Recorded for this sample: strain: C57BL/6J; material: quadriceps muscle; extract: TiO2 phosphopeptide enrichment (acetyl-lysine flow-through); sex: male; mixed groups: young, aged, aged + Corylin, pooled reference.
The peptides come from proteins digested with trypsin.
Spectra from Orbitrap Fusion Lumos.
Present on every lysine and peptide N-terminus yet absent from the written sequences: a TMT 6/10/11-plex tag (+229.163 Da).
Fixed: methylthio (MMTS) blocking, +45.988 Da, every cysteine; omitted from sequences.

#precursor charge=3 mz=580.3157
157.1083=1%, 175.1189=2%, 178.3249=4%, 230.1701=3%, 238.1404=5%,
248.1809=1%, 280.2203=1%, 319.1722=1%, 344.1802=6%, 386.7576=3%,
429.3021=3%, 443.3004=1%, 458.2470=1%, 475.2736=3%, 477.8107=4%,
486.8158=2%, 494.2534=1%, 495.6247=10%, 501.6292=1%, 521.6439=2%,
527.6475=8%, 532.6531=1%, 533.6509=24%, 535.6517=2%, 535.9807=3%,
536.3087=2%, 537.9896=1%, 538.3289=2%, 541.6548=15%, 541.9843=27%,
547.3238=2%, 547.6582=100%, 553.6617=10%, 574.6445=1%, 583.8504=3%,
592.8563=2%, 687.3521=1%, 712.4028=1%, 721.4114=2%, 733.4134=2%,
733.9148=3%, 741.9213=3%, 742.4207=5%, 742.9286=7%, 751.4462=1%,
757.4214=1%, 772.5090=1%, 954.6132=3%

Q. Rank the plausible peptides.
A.
1. KANLS[+79.9663]PDRGSR 0.99

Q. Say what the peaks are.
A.
y1 +R 175.12
y3 +GS 319.17
y4 +R 475.27
y4²⁺ 238.14
y6 +PD 687.35
y6²⁺ 344.18
b3 +KAN 772.51
b3²⁺ 386.76
b4²⁺ +L 443.30
y1-H2O 157.11
y4-NH3 458.25
b5-H3PO4 954.61
b5-H3PO4²⁺ 477.81
b7-H3PO4²⁺ 583.85
prec-H3PO4³⁺ 547.66
prec-NH3³⁺ 574.64
intact tag 230.17